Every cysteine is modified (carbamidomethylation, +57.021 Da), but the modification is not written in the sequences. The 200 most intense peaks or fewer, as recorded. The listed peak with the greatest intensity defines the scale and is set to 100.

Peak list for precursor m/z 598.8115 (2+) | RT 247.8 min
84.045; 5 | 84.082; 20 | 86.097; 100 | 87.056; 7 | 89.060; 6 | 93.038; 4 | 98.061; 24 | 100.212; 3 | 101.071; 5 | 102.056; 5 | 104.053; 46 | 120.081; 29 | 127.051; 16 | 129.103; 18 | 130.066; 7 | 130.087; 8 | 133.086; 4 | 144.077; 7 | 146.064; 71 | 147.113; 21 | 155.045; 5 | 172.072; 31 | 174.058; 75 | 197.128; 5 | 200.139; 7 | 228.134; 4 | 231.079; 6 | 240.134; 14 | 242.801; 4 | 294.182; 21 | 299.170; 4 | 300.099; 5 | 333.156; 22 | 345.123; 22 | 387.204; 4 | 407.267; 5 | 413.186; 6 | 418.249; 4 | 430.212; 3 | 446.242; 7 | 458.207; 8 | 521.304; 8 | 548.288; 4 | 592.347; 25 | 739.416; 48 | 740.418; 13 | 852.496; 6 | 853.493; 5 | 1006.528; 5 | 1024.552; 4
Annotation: 147.113 = y1, 294.182 = y2, 407.267 = y3, 521.304 = y4, 592.347 = y5, 739.416 = y6, 852.496 = y7, 174.058 = b1, 231.079 = b2, 345.123 = b3, 458.207 = b4, 129.103 = y1-H2O, 130.087 = y1-NH3, 1006.528 = y9-NH3, 146.064 = a1, 430.212 = a4, 144.077 = int GN-CO, 172.072 = int GN, 200.139 = int NI-CO, 228.134 = int NI, 299.170 = int ANL, 333.156 = int FAN, 446.242 = int NIFA, 84.082 = immonium K-NH3, 86.097 = immonium L/I, 87.056 = immonium N, 104.053 = immonium M, 120.081 = immonium F, 740.418 = y6 iso1, 853.493 = y7 iso1
Candidate: [Acetyl]-MGNIFANLFK
Confidence: 99%
Other possibilities: none found
Elemental formula: C56H85N13O14S
Calculated monoisotopic mass: 1195.6060 Da
Share of listed intensity explained: 83%
Species: Homo sapiens
Neutral mass: 1195.608 Da
Order taken from the database: none

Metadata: Organism: Homo sapiens. The proteins underwent trypsin digestion. Ion dissociation was performed by HCD.